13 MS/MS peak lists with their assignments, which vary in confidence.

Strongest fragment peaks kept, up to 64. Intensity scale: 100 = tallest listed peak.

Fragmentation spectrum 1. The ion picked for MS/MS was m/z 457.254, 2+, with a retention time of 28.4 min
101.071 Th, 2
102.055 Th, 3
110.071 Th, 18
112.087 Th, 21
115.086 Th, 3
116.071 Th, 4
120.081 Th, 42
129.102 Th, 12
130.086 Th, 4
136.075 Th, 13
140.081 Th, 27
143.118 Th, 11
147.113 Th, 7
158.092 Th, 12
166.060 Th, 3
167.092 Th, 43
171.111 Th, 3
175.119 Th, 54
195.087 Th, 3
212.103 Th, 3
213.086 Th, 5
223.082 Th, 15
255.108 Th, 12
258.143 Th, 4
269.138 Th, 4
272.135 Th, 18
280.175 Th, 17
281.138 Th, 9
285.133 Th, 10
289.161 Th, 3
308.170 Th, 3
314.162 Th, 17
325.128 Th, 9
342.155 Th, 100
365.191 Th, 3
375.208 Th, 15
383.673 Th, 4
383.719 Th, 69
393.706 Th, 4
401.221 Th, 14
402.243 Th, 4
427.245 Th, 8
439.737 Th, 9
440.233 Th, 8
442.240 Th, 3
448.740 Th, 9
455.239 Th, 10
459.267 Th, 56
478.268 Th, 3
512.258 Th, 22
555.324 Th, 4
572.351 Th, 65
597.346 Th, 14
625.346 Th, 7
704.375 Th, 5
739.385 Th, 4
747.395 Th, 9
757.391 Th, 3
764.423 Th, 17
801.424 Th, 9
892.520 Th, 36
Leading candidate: FH(cam)IGINR (favoured)
Fragment matches: {"imm. H": 110.071, "imm. R-NH3": 112.087, "imm. F": 120.081, "internal-IG-CO": 143.118, "y1-NH3": 158.092, "internal-IG": 171.111, "y1": 175.119, "y2-NH3": 272.135, "internal-H(cam)I-CO": 280.175, "y2": 289.161, "internal-H(cam)I": 308.170, "a2": 314.162, "b2": 342.155, "internal-H(cam)IG": 365.191, "y6-NH3^2+": 375.208, "y6^2+": 383.719, "y3": 402.243, "a3": 427.245, "y4-NH3": 442.240, "p-NH3^2+": 448.740, "b3": 455.239, "y4": 459.267, "b4": 512.258, "y5-NH3": 555.324, "y5": 572.351, "a5": 597.346, "b5": 625.346, "b6": 739.385}

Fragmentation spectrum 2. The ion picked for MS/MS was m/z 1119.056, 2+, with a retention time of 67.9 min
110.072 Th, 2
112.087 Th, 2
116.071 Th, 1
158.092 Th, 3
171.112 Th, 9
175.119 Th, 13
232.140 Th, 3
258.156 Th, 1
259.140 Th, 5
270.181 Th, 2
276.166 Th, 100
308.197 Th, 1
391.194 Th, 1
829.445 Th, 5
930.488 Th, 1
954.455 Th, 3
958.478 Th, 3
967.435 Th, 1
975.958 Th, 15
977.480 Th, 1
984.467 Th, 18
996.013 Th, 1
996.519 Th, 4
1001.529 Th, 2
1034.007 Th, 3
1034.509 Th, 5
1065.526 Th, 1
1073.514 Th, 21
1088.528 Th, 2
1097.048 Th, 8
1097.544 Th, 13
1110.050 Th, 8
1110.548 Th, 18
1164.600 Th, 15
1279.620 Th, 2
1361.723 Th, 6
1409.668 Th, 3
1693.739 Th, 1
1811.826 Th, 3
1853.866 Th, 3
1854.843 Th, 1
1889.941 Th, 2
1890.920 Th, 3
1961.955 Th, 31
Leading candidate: VAVPPLTEEDVLFNVNSDTR plus a sodium ion in place of a proton (+21.982 Da), site not determined (uncertain)
Fragment matches: {"imm. R-NH3": 112.087, "y1-NH3": 158.092, "b2": 171.112, "y1": 175.119, "y2-H2O": 258.156, "y2-NH3": 259.140, "b3": 270.181, "y2": 276.166, "internal-PPL": 308.197, "y3": 391.194, "b8": 829.445, "a9": 930.488, "b9": 958.478, "y17-NH3^2+": 975.958, "y17^2+": 984.467, "y18^2+": 1034.007, "y18^2+ isotope": 1034.509, "y9": 1065.526, "b10": 1073.514, "p-H2O^2+": 1110.050, "p-NH3^2+": 1110.548, "y10": 1164.600, "y11": 1279.620, "y16-NH3": 1853.866, "b18": 1961.955}

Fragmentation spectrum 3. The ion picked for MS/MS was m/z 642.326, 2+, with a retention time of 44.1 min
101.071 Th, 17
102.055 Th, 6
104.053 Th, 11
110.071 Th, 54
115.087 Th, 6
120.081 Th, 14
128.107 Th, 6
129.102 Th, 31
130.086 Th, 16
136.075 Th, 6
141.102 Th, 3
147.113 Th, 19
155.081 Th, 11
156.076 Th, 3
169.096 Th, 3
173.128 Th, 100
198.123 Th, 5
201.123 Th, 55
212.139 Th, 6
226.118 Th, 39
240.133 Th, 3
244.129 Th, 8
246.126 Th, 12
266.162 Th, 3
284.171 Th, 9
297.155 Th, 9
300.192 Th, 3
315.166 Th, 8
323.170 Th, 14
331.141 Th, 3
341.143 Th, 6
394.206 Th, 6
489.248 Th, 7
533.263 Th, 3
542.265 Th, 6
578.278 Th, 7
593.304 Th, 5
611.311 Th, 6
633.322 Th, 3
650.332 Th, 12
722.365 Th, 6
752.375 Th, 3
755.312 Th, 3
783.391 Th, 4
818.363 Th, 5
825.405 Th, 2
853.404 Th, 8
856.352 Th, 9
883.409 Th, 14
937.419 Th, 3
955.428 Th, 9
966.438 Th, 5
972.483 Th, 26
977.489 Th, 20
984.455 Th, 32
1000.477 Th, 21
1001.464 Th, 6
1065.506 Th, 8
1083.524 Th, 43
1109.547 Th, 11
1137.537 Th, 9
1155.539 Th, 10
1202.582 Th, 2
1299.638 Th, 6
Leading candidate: TVVTGIEMFHK and a sodium ion in place of a proton (+21.982 Da), position not fixed by the fragments (probable)
Species: Homo sapiens
Fragment matches: {"imm. M": 104.053, "imm. H": 110.071, "imm. F": 120.081, "y1-H2O": 129.102, "y1-NH3": 130.086, "y1": 147.113, "a2": 173.128, "b2": 201.123, "y2-H2O": 266.162, "y2": 284.171, "b3": 300.192, "y9-H2O^2+": 533.263, "y9^2+": 542.265, "p-H2O^2+": 633.322, "b7": 722.365, "b8": 853.404, "y7": 883.409, "y8-H2O": 966.438, "a9": 972.483, "y8": 984.455, "b9": 1000.477, "y9-H2O": 1065.506, "y9": 1083.524, "a10": 1109.547, "b10": 1137.537}

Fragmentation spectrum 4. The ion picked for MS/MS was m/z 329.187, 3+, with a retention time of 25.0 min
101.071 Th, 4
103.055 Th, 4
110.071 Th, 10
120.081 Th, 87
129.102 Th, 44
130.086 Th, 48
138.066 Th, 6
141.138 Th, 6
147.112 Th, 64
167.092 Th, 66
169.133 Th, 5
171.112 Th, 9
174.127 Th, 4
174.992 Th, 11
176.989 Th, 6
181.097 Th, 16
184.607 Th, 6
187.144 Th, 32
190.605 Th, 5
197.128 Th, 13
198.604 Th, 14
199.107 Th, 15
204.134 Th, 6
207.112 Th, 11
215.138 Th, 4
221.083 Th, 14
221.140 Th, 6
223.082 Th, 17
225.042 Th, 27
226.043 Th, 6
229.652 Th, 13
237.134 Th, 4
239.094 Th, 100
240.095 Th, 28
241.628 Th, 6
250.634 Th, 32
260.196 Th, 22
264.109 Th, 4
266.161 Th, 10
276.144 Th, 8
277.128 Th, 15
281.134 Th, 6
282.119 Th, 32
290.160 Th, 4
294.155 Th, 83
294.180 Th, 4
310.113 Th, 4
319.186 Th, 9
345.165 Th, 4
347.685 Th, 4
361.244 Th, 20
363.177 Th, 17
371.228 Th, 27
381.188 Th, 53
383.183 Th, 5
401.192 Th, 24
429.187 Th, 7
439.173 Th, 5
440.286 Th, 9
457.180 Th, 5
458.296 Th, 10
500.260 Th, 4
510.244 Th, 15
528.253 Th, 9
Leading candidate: VH(cam)SFPTLK (uncertain) / (cam)-VHSFPTLK (outside chance)
The fragments leave the site open.
Fragment matches, taking the likeliest candidate: {"imm. H": 110.071, "imm. F": 120.081, "y1-H2O": 129.102, "y1-NH3": 130.086, "y1": 147.112, "internal-PT-CO": 171.112, "internal-PT-H2O": 181.097, "internal-TL-CO": 187.144, "internal-TL-H2O": 197.128, "internal-PT": 199.107, "internal-TL": 215.138, "y4-NH3^2+": 221.140, "y4^2+": 229.652, "y2": 260.196, "internal-H(cam)S-H2O": 264.109, "a2": 266.161, "b2-H2O": 276.144, "internal-H(cam)S": 282.119, "b2": 294.155, "y5-H2O^2+": 294.180, "y3": 361.244, "b3-H2O": 363.177, "b3": 381.188, "internal-H(cam)SF": 429.187, "y4-H2O": 440.286, "y4": 458.296, "a4": 500.260, "b4-H2O": 510.244, "b4": 528.253}

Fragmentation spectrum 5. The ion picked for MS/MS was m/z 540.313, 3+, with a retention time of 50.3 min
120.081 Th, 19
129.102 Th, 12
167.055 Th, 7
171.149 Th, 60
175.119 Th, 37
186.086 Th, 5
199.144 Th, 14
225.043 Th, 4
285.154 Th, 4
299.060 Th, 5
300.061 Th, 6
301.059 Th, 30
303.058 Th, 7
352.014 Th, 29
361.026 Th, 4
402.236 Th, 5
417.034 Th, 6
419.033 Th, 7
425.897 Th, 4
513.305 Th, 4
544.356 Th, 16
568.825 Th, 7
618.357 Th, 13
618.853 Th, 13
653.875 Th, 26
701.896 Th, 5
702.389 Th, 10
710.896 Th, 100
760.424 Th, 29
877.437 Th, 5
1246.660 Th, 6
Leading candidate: VVNAVLTQIDQIKR + a sodium ion in place of a proton (+21.982 Da) (site open) (probable)
Species: Homo sapiens
Fragment matches: {"a2": 171.149, "y1": 175.119, "internal-NA": 186.086, "b2": 199.144, "internal-VNA": 285.154, "y4": 544.356, "y9^2+": 568.825, "y10^2+": 618.357, "y10^2+ isotope": 618.853, "y11^2+": 653.875, "y12-H2O^2+": 701.896, "y12-NH3^2+": 702.389, "y12^2+": 710.896, "y13^2+": 760.424}

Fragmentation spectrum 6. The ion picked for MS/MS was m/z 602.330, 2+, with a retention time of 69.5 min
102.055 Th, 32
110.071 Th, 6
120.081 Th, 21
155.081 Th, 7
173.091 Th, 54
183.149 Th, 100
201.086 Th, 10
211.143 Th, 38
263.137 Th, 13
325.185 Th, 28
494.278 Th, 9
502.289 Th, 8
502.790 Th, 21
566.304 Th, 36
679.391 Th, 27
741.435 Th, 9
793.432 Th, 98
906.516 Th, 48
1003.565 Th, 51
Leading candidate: AEPLNLFRPF (secure)
Modifications: none
Calculated mass: 1202.6448 Da
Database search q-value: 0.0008
Species: Homo sapiens
Fragment matches: {"imm. E": 102.055, "imm. F": 120.081, "a2": 173.091, "internal-PL-CO": 183.149, "b2": 201.086, "internal-PL": 211.143, "y2": 263.137, "internal-PLN": 325.185, "y8^2+": 502.289, "y4": 566.304, "y5": 679.391, "internal-PLNLFR": 741.435, "y6": 793.432, "y7": 906.516, "y8": 1003.565}

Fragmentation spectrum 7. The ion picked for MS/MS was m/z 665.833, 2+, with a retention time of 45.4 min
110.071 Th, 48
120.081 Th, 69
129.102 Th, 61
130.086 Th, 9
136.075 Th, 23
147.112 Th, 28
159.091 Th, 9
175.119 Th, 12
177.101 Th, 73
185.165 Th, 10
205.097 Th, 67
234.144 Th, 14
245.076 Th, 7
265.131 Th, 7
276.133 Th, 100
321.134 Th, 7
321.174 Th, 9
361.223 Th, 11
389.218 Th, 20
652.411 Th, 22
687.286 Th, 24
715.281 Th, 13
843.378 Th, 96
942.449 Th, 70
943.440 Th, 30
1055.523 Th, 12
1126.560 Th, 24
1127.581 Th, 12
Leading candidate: GFALVGVGSEASSK with a sodium ion in place of a proton (+21.982 Da) (unlocalised) (probable)
Species: Homo sapiens
Fragment matches: {"imm. F": 120.081, "y1-H2O": 129.102, "y1-NH3": 130.086, "y1": 147.112, "a2": 177.101, "b2": 205.097, "y2": 234.144, "b3": 276.133, "y3": 321.174, "a4": 361.223, "b4": 389.218, "y7": 687.286, "y9": 843.378, "y10": 942.449, "y11": 1055.523, "y12": 1126.560}

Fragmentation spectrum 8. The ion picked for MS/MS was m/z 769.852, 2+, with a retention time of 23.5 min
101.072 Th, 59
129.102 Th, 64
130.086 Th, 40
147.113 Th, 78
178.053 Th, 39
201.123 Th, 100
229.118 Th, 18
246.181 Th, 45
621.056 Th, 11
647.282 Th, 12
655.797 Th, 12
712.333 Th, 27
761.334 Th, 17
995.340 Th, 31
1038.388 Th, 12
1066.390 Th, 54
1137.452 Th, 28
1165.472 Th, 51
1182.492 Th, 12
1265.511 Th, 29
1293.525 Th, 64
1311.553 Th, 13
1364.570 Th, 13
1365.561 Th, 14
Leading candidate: DIQENDEEAVQVK + a sodium ion in place of a proton (+21.982 Da) (site open) (probable)
Species: Homo sapiens
Fragment matches: {"imm. Q": 101.072, "y1-H2O": 129.102, "y1-NH3": 130.086, "y1": 147.113, "a2": 201.123, "b2": 229.118, "y2": 246.181, "y11-NH3^2+": 647.282, "y11^2+": 655.797, "y12^2+": 712.333, "p-NH3^2+": 761.334, "b8": 995.340, "b9": 1066.390, "b10": 1165.472, "b11": 1293.525}

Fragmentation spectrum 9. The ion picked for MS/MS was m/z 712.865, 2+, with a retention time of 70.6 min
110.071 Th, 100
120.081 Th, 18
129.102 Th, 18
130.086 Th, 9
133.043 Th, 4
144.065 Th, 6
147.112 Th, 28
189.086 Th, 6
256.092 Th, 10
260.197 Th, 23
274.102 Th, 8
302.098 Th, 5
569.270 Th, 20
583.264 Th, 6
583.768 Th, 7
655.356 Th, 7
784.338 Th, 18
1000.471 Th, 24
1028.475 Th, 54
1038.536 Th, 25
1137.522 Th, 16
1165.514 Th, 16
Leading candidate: DTGIFLDLMHLK with a sodium ion in place of a proton (+21.982 Da); the site is not settled (probable)
Species: Homo sapiens
Fragment matches: {"imm. H": 110.071, "imm. F": 120.081, "y1-H2O": 129.102, "y1-NH3": 130.086, "y1": 147.112, "a2": 189.086, "b3-H2O": 256.092, "y2": 260.197, "b3": 274.102, "b10^2+": 583.264, "b10^2+ isotope": 583.768, "y11^2+": 655.356, "b7": 784.338, "a9": 1000.471, "b9": 1028.475, "y8": 1038.536, "b10": 1165.514}

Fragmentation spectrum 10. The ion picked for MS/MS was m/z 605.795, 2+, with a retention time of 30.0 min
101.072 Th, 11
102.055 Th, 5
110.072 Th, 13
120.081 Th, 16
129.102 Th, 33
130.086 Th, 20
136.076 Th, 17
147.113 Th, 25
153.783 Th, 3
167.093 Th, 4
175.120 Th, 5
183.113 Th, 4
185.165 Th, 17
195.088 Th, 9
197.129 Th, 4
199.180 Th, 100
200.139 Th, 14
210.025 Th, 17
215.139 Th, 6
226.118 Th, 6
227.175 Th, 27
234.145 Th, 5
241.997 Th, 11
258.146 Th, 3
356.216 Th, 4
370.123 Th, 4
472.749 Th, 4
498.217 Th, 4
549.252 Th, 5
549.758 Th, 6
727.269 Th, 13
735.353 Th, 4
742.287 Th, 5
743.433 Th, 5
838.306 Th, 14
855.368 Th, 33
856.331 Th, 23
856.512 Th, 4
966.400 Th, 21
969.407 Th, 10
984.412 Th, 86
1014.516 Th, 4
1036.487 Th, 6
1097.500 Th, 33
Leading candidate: IIEIEDEAEK with a sodium ion in place of a proton (+21.982 Da); the site is not settled (probable)
Species: Homo sapiens
Fragment matches: {"imm. E": 102.055, "y1-H2O": 129.102, "y1-NH3": 130.086, "y1": 147.113, "a2": 199.180, "b2": 227.175, "y2-H2O": 258.146, "b3": 356.216, "y4": 498.217, "y9^2+": 549.252, "y9^2+ isotope": 549.758, "y6": 742.287, "y7": 855.368, "y8-H2O": 966.400, "y8": 984.412, "y9": 1097.500}

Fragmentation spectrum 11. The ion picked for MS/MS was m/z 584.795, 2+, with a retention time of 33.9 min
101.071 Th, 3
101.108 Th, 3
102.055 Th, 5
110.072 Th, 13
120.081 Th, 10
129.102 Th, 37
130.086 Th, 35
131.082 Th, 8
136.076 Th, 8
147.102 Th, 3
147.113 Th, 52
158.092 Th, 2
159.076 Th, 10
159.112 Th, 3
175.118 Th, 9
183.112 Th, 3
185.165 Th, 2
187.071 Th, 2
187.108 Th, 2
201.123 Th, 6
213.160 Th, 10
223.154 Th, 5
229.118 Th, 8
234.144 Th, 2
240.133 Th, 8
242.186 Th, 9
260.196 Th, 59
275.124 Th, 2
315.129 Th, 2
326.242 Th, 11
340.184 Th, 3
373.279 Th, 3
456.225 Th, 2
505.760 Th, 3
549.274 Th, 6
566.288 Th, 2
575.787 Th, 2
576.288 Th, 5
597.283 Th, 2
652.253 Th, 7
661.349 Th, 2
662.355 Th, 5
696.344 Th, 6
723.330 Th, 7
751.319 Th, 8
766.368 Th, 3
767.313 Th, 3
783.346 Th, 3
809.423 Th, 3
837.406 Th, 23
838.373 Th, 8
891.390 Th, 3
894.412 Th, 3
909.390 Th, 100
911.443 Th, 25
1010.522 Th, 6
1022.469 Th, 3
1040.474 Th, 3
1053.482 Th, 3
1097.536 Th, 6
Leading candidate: ASVSQVEADLK, carrying a sodium ion in place of a proton (+21.982 Da) at an undetermined site (probable)
Species: Homo sapiens
Fragment matches: {"imm. Q": 101.071, "imm. K": 101.108, "y1-H2O": 129.102, "y1-NH3": 130.086, "a2": 131.082, "y1": 147.113, "b2": 159.076, "internal-SV-CO": 159.112, "internal-AD": 187.071, "internal-SV": 187.108, "internal-DL-CO": 201.123, "internal-DL": 229.118, "b3-H2O": 240.133, "y2-H2O": 242.186, "y2": 260.196, "y8^2+": 456.225, "y9^2+": 505.760, "y10^2+": 549.274, "p-H2O^2+": 575.787, "p-NH3^2+": 576.288, "y5": 597.283, "y6": 696.344, "b7": 723.330, "b9-H2O": 891.390, "y8-NH3": 894.412, "b9": 909.390, "y8": 911.443, "y9": 1010.522, "b10": 1022.469, "y10": 1097.536}

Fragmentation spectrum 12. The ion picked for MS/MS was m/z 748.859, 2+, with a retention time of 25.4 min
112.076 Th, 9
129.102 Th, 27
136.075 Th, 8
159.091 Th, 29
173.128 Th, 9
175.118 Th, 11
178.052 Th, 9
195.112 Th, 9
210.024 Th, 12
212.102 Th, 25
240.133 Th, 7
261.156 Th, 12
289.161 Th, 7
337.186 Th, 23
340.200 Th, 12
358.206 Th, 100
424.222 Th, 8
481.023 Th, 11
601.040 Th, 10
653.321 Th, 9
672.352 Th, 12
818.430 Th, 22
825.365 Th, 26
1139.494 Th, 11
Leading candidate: PPAASSAAGDAGWPNK (probable)
Modifications: none
Calculated mass: 1495.7056 Da
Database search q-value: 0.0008
Species: Homo sapiens
Fragment matches: {"y1-H2O": 129.102, "imm. W": 159.091, "b2": 195.112, "internal-PN": 212.102, "internal-PAA": 240.133, "y2": 261.156, "b4": 337.186, "y3": 358.206, "b5": 424.222, "b8": 653.321, "y6": 672.352, "b10": 825.365, "b13": 1139.494}

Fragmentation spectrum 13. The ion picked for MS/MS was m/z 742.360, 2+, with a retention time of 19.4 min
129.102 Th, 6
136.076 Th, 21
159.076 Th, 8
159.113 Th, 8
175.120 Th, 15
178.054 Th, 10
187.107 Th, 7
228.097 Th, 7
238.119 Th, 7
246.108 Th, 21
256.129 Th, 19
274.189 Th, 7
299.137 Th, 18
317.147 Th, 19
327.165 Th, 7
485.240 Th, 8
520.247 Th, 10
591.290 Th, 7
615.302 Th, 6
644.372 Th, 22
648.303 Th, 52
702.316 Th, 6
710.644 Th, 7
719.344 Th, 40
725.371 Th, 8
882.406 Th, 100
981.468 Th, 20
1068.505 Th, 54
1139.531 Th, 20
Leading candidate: VSSAASVYAGAGGSGSR (secure)
Modifications: none
Calculated mass: 1482.7063 Da
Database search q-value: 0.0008
Species: Homo sapiens
Fragment matches: {"imm. Y": 136.076, "internal-SA": 159.076, "a2": 159.113, "y1": 175.120, "b2": 187.107, "internal-SSA-H2O": 228.097, "internal-SSA": 246.108, "b3-H2O": 256.129, "internal-SSAA": 317.147, "b4-H2O": 327.165, "b6-H2O": 485.240, "y6": 520.247, "y7": 591.290, "y8": 648.303, "y9-NH3": 702.316, "y9": 719.344, "y10": 882.406, "y11": 981.468, "y12": 1068.505, "y13": 1139.531}

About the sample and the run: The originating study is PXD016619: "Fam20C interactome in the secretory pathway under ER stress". The material is from Homo sapiens. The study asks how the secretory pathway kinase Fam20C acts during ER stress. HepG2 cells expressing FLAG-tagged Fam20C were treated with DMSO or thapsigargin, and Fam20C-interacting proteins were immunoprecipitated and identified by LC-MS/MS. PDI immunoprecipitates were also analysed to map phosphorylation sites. Anti-FLAG immunoprecipitation from HepG2 lysates, SDS-PAGE, in-gel trypsin digestion; nano-LC on C18 column, Q Exactive, data-dependent top-20 HCD, positive mode. Sample details: strain: HepG2; material: cells; genotype: FLAG-tagged Fam20C overexpression; extract: anti-FLAG immunoprecipitation, in-gel digest. For digestion, trypsin was used. Run on Q Exactive, fragmented with HCD.